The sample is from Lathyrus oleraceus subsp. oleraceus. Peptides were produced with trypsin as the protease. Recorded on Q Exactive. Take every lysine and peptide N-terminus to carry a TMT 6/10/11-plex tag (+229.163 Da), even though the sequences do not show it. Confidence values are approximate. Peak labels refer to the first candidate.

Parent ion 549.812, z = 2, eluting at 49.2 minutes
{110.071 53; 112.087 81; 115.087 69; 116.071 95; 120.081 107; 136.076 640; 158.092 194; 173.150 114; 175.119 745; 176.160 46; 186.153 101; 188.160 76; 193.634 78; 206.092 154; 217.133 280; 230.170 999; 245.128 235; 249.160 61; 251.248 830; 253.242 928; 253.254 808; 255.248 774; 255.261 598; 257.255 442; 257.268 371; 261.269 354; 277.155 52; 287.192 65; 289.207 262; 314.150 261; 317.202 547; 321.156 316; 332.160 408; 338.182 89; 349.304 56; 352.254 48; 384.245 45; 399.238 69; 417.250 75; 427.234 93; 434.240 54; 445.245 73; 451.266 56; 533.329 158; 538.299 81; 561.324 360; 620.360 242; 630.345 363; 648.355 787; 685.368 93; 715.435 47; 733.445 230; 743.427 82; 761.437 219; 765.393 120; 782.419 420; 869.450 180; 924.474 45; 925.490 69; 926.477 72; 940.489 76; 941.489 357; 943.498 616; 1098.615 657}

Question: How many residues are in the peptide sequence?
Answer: 7 residues in total.

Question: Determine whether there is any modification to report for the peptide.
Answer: No modification to report.

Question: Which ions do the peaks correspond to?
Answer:
- 175.12: y1+ +R
- 338.18: y2+ +Y
- 451.27: y3+ +L
- 538.30: y4+ +S
- 685.37: y5+ +F
- 782.42: y6+ +P
- 317.20: b1+ +S
- 561.32: b3+ +PF
- 648.36: b4+ +S
- 761.44: b5+ +L
- 158.09: y1-NH3+
- 321.16: y2-NH3+
- 434.24: y3-NH3+
- 765.39: y6-NH3+
- 630.35: b4-H2O+
- 743.43: b5-H2O+
- 289.21: a1+
- 533.33: a3+
- 620.36: a4+
- 733.45: a5+
- 1098.62: precursor+
- 314.15: internal PFS-H2O
- 332.16: internal PFS
- 445.25: internal PFSL
- 112.09: immonium R-NH3
- 120.08: immonium F
- 136.08: immonium Y
- 230.17: intact tag

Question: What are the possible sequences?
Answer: SPFSLYR
Probability: 99%

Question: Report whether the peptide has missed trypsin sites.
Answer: No missed cleavages.